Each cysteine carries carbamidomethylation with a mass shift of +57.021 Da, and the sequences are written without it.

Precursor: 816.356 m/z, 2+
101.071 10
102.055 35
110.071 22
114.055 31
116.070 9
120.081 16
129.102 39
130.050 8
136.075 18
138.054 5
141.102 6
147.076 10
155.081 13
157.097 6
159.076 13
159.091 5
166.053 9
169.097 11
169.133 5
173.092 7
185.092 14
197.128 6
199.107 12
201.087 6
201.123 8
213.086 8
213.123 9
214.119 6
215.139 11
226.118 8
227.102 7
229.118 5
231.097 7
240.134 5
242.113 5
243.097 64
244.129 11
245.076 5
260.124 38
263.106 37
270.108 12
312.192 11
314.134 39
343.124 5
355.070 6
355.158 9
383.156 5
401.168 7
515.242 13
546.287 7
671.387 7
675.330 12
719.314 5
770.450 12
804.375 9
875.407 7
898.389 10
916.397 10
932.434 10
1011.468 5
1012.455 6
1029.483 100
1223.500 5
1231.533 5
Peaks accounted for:
mz,ion
1029.483,y9
243.097,b2
314.134,b3
102.055,imm. E
114.055,b1
515.242,y9(2+)
270.108,internal-DPG
675.330,y5
932.434,y8
355.158,internal-PGAE
804.375,y6
226.118,internal-PGA
401.168,b4
875.407,y7
546.287,y4
1012.455,y9-NH3
1231.533,y11
383.156,b4-H2O
1011.468,y9-H2O
Match: [Acetyl]-AEASSDPGAEEREEL, 99%
Monoisotopic mass: 1630.6958 Da
Cleavages seen: 10 of 14
Protein: Lymphocyte-specific protein 1 (LSP1, P33241)

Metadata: The sample is from Homo sapiens. The sample: strain: EBV-transformed B-lymphoblastoid cell line; material: cells; medium: RPMI with 10% fetal calf serum; extract: HLA-DQ bound peptides, anti-DQ affinity purification and acid elution; method: nano-LC C18, Q Exactive data-dependent acquisition, positive mode. How were the ions fragmented? By HCD.